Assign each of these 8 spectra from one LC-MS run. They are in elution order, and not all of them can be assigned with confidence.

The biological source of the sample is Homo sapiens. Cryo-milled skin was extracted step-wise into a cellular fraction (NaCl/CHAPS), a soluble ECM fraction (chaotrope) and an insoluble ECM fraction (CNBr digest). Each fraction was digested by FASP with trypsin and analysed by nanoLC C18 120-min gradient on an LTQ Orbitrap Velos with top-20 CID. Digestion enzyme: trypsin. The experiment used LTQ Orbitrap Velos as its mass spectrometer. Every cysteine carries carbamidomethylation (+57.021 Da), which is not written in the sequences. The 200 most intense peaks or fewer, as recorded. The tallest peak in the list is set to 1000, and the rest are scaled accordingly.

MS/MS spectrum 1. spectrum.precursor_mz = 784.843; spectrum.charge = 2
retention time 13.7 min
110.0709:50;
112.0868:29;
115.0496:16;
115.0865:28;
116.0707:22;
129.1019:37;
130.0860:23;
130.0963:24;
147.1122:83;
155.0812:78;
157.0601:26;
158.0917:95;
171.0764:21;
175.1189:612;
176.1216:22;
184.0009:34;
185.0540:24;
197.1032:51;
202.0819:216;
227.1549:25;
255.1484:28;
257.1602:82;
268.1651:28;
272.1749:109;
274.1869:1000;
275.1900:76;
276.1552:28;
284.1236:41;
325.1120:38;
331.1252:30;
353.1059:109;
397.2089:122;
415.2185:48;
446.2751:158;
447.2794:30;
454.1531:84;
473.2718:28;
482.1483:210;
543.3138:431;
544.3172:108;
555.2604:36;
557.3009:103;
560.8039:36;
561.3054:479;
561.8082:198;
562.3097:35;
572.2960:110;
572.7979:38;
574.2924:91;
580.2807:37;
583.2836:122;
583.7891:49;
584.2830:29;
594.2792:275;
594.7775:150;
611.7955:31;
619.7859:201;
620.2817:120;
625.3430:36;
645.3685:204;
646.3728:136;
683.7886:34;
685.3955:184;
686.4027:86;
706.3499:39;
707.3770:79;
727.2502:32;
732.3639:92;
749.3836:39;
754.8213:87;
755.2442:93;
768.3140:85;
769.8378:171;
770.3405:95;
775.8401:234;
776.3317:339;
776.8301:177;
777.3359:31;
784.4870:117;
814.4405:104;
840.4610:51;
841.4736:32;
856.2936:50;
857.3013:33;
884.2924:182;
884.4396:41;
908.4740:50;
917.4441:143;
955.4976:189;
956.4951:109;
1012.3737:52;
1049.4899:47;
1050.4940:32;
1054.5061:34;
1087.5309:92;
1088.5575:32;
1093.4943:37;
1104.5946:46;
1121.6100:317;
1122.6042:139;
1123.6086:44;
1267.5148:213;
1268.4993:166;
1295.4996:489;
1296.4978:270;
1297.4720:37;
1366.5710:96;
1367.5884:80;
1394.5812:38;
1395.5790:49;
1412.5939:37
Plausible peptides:
1. SNEEGSEEKGPEVR with a sodium ion in place of a proton (+21.982 Da); the site is not settled | 90%
Annotation: y1 175.1189; y2 274.1869; y5 557.3009; y6 685.3955; y7 814.4405; y10 1087.5309; b2 202.0819; b3 353.1059; b4 482.1483; b7 755.2442; b8 884.2924; b9 1012.3737; b12 1295.4996; y1-17 158.0917; y2-17 257.1602; b2-17 185.0540; a3 325.1120; a4 454.1531; a7 727.2502; a8 856.2936; p-18^2 775.8401; p-17^2 776.3317; internal-GP 155.0812; internal-GPE 284.1236; immonium R-17 112.0868; y1 M+1 176.1216; y2 M+1 275.1900; y6 M+1 686.4027; p-17^2 M+1 776.8301; p-17^2 M+2 777.3359; a8 M+1 857.3013; b12 M+1 1296.4978

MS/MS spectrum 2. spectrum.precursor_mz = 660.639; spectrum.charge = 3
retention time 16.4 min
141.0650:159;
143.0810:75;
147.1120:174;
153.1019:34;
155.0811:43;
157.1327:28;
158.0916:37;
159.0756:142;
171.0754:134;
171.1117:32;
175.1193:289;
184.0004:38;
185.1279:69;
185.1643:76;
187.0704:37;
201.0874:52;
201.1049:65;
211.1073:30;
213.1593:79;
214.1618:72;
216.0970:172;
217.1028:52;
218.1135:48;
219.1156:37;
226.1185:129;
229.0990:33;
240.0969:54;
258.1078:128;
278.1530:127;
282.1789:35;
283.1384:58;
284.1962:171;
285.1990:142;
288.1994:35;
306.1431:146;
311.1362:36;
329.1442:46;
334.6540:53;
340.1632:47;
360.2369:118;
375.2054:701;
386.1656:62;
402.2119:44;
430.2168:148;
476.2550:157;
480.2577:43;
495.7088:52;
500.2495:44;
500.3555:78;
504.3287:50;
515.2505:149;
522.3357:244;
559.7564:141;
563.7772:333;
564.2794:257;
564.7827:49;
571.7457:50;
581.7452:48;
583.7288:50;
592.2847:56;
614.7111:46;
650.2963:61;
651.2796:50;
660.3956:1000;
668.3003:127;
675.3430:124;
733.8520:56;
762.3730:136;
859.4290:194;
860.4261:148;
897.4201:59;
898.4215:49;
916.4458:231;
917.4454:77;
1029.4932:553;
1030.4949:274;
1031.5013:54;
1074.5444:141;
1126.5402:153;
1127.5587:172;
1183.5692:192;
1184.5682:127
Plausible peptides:
1. GEP(+15.99)GSAGPQGPP(+15.99)GPSGEEGKR | 70%
2. something else | 30%
Annotation: y1 175.1193; y3 360.2369; y6 675.3430; y7 762.3730; y8 859.4290; y8^2 430.2168; y9 916.4458; y10 1029.4932; y10^2 515.2505; y11 1126.5402; y11^2 563.7772; y12 1183.5692; y12^2 592.2847; y19^2 897.4201; b2 187.0704; y1-17 158.0916; b8-18 651.2796; a2 159.0756; internal-GSA 216.0970; internal-AGP 226.1185; internal-P(+15.99)GS-18 240.0969; internal-P(+15.99)GS 258.1078; internal-GPQ 283.1384; internal-P(+15.99)GSA 329.1442; internal-GPQG 340.1632; internal-P(+15.99)GSAG 386.1656; internal-GSA M+1 217.1028; y11^2 M+1 564.2794; y11^2 M+2 564.7827; y8 M+1 860.4261; y9 M+1 917.4454; y10 M+1 1030.4949; y10 M+2 1031.5013; y12 M+1 1184.5682

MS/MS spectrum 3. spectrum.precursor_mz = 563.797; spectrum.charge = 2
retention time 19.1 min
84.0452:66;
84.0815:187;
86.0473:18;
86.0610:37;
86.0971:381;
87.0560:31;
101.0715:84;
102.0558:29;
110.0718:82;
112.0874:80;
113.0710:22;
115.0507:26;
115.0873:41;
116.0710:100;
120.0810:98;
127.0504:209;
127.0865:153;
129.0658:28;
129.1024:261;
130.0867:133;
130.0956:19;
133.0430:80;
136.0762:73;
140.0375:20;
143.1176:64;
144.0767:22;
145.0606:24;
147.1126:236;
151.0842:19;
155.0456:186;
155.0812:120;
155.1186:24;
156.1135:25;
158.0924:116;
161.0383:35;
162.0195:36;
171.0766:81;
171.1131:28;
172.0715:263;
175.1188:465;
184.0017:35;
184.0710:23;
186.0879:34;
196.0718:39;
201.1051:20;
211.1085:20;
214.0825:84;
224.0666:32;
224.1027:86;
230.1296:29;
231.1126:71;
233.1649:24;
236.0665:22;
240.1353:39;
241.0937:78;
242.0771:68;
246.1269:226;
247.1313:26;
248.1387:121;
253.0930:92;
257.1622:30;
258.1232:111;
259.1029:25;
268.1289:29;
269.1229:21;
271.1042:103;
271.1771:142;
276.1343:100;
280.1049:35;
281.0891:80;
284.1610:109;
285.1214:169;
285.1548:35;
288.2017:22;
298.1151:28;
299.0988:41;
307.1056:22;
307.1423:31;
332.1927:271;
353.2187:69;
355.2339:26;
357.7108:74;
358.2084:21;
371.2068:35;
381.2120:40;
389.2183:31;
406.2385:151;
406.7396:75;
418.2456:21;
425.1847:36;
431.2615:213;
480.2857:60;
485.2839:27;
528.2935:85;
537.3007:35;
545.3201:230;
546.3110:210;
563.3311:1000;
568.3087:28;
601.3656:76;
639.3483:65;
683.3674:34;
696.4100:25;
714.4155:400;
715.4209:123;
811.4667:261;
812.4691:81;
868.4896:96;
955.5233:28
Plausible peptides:
1. GNSGPP(+15.99)GIVGQK | 75%
2. something else | 25%
Annotation: y1 147.1126; y3 332.1927; y4 431.2615; y6 601.3656; y7 714.4155; y7^2 357.7108; y8 811.4667; y8^2 406.2385; y9 868.4896; y10 955.5233; b2 172.0715; b3 259.1029; y1-18 129.1024; y1-17 130.0867; y2-18 257.1622; b2-17 155.0456; b3-18 241.0937; b3-17 242.0771; b4-18 298.1151; b4-17 299.0988; a2 144.0767; internal-GPP(+15.99) 268.1289; internal-P(+15.99)GI 284.1610; internal-VGQ 285.1548; internal-PP(+15.99)GI 381.2120; internal-PP(+15.99)GIVG 537.3007; internal-P(+15.99)GIVGQ 568.3087; immonium Q-17 84.0452; immonium K-17 84.0815; immonium L/I 86.0971; immonium N 87.0560; immonium Q 101.0715; y8^2 M+1 406.7396; y7 M+1 715.4209; y8 M+1 812.4691

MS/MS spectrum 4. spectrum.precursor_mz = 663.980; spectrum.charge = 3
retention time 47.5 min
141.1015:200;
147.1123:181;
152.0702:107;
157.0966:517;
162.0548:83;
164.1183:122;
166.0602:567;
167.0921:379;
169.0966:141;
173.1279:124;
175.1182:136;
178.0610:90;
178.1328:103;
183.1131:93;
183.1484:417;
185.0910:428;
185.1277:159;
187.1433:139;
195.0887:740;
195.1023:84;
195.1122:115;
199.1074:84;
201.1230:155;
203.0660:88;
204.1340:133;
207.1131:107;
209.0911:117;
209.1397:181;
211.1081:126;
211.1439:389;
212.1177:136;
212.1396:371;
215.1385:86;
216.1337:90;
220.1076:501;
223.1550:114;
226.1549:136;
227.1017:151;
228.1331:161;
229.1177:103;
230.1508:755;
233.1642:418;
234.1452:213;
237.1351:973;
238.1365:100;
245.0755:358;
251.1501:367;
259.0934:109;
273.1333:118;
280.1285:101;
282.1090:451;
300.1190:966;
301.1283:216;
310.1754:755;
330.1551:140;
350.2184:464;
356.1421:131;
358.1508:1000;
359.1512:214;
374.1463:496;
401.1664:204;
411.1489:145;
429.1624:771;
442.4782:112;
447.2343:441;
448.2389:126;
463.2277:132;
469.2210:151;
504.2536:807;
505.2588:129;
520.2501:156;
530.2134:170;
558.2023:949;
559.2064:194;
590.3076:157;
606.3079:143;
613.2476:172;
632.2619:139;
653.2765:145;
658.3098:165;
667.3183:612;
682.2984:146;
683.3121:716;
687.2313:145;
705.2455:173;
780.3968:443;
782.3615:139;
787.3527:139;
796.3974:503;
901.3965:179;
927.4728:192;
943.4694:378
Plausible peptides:
1. TKPSDEEM(+15.99)LFIYGH(+15.99)YK | 65%
2. something else | 35%
Annotation: y1 147.1123; y2 310.1754; y3 463.2277; y4 520.2501; y5 683.3121; y6 796.3974; y7 943.4694; b2 230.1508; b6 658.3098; b7 787.3527; b2-18 212.1396; b4-17^2 199.1074

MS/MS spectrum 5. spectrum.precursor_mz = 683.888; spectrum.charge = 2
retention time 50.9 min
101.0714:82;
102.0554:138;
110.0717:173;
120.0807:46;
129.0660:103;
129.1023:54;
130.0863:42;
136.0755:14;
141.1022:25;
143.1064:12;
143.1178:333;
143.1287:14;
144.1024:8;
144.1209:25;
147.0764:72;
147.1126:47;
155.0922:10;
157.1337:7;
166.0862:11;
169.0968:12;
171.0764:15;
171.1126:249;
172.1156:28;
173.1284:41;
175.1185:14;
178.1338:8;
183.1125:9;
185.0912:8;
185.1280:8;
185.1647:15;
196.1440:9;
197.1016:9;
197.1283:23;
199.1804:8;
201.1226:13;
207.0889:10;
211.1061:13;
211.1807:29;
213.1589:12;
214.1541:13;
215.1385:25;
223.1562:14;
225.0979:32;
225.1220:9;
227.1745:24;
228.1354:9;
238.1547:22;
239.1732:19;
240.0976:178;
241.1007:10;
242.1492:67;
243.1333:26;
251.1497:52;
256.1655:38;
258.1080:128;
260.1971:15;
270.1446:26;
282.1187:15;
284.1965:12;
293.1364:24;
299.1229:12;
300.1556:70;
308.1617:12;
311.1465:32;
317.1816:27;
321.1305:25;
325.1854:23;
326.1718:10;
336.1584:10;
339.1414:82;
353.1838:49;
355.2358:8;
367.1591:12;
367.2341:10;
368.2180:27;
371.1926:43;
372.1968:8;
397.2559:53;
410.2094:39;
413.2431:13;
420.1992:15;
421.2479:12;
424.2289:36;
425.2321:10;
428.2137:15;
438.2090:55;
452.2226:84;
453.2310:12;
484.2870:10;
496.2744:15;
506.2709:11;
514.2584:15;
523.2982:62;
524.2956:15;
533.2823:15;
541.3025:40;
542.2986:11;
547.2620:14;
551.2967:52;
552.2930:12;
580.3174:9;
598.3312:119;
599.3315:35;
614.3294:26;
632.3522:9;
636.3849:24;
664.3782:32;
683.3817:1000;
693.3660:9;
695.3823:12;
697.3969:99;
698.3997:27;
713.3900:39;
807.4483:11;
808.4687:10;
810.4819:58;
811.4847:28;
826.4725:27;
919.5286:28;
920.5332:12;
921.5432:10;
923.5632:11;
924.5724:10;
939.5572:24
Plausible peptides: no reliable match

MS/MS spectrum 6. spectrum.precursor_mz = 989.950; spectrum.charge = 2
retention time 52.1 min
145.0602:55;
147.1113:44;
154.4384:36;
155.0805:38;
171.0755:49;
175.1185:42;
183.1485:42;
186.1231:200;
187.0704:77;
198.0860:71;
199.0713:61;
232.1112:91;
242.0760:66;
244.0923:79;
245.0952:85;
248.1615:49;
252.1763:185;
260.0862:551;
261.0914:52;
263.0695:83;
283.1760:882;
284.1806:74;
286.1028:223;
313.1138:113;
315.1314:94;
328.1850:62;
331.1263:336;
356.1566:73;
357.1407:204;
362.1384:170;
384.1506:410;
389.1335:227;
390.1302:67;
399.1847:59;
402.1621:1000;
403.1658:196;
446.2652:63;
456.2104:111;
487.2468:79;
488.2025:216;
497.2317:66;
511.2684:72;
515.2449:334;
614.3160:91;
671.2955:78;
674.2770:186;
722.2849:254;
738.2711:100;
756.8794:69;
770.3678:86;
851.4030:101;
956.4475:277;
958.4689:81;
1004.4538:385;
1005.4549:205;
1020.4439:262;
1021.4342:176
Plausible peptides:
1. SGDAAIVDM(+15.99)VPGKPMCVES | 75%
2. SGDAAIVDMVP(+15.99)GKPMCVES | 10%
The fragments leave the site open.
Annotation (top candidate): y6 722.2849; y9 1004.4538; b2 145.0602; b3 260.0862; b4 331.1263; b5 402.1621; b6 515.2449; b7 614.3160; y16-18^2 851.4030; b3-18 242.0760; b4-18 313.1138; b5-18 384.1506; b6-18 497.2317; internal-PG 155.0805; internal-GK 186.1231; internal-DA 187.0704; internal-GDA 244.0923; internal-DM(+15.99) 263.0695; internal-PGK 283.1760; internal-GDAA 315.1314; internal-IVD 328.1850; internal-VDM(+15.99) 362.1384; internal-PMC 389.1335; internal-PMCV 488.2025; internal-PGKPM 511.2684; internal-PGKPMC 671.2955; b3 M+1 261.0914; internal-PGK M+1 284.1806; b5 M+1 403.1658; y9 M+1 1005.4549

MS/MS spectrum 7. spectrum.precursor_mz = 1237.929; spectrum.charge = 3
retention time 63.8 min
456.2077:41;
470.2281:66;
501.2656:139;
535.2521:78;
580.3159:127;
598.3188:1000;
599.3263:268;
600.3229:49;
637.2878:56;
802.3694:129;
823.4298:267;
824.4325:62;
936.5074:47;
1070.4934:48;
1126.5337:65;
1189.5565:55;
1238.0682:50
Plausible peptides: no reliable match

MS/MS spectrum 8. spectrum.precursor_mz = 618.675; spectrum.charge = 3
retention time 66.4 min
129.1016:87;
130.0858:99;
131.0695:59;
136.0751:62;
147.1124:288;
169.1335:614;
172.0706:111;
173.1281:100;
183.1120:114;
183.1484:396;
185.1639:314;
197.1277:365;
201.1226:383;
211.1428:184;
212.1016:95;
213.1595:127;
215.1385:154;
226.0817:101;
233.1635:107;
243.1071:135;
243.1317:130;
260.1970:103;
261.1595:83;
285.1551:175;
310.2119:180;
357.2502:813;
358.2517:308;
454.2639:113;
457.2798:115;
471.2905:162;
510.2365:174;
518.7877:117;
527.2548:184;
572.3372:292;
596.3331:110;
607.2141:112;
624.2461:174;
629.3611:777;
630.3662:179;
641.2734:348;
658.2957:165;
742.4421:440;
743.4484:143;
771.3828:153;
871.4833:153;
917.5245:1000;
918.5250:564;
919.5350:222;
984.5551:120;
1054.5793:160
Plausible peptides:
1. NGLNQMIVIELGTNPLK | 99%
Calculated mass: 1853.0081 Da
Intensity explained: 58%
Bond coverage: 13 of 16
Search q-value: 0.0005
Annotation: y1 147.1124; y2 260.1970; y3 357.2502; y4 471.2905; y5 572.3372; y6 629.3611; y7 742.4421; y8 871.4833; b2 172.0706; b3 285.1551; b5 527.2548; b6 658.2957; b7 771.3828; y1-18 129.1016; y1-17 130.0858; y4-17 454.2639; b6-17 641.2734; internal-PL-28 183.1484; internal-IV-28 185.1639; internal-PL 211.1428; internal-NP 212.1016; internal-IV 213.1595; internal-IE-28 215.1385; internal-NQ 243.1071; internal-IE 243.1317; internal-MIVI 457.2798; y3 M+1 358.2517; y6 M+1 630.3662; y7 M+1 743.4484